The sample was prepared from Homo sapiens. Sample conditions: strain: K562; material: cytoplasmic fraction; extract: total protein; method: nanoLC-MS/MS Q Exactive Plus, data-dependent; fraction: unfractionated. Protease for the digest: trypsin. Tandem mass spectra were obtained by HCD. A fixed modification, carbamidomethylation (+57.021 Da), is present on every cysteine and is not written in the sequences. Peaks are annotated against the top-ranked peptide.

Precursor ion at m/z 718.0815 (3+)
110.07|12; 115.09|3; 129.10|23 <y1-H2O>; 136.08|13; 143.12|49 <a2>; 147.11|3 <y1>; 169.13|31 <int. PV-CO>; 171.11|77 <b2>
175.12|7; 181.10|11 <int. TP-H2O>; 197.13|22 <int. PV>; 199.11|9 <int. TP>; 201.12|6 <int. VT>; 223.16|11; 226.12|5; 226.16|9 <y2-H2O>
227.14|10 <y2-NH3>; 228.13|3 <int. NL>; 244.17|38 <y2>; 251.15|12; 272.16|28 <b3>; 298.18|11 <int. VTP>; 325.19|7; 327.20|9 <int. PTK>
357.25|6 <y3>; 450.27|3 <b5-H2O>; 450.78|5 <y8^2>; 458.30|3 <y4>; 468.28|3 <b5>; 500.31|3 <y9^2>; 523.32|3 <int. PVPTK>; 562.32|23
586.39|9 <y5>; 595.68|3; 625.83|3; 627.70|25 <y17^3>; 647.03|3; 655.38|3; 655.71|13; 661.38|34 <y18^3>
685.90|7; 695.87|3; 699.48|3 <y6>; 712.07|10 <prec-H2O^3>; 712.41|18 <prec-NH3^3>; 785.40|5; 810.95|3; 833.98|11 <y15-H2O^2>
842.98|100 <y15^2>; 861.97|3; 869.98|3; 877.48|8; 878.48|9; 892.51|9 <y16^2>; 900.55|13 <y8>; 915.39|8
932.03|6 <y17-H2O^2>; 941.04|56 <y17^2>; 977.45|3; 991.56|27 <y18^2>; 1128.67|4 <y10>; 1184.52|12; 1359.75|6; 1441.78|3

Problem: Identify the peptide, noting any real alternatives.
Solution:
- AVTPVPTKTEEVSNLKTLPK: 0.99